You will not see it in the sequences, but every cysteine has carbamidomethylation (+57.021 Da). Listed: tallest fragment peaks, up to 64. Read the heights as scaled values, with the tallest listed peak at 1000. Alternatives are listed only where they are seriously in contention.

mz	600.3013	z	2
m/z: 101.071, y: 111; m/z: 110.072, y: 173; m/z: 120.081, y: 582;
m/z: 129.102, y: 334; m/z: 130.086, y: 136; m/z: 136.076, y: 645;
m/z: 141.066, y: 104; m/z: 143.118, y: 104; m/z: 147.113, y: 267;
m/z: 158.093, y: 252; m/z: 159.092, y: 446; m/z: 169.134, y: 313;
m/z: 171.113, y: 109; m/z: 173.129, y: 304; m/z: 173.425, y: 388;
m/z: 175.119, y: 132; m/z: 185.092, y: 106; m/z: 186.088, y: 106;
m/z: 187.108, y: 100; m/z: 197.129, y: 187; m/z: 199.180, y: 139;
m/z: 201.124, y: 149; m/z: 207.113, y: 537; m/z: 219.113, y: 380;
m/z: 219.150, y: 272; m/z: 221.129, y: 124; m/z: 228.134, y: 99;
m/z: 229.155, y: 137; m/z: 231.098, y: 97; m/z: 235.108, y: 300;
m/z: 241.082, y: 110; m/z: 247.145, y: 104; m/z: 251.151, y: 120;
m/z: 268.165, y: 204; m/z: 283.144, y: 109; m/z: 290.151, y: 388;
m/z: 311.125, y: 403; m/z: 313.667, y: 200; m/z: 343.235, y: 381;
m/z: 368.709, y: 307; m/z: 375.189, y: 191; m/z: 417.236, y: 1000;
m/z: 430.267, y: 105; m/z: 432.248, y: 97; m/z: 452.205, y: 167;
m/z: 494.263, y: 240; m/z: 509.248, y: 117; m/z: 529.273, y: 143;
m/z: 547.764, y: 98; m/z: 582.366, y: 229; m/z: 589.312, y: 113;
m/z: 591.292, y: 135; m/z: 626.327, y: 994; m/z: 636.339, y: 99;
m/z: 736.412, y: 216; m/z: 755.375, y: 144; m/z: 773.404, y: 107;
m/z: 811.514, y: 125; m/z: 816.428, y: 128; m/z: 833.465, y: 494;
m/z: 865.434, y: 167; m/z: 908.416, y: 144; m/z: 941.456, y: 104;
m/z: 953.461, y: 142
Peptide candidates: {"FVTSEAAPYSK": "tentative"}
Observed mass: 1198.588 Da
Peak assignments: 120.081 imm. F, 129.102 y1-18, 130.086 y1-17, 136.076 imm. Y, 147.113 y1, 219.150 a2, 247.145 b2, 494.263 y4, 591.292 precursor-18(2+), 636.339 y6, 953.461 y9

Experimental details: The sample derives from Arabidopsis thaliana. Proteins were cut into peptides with trypsin. Run on Q Exactive, fragmented with HCD.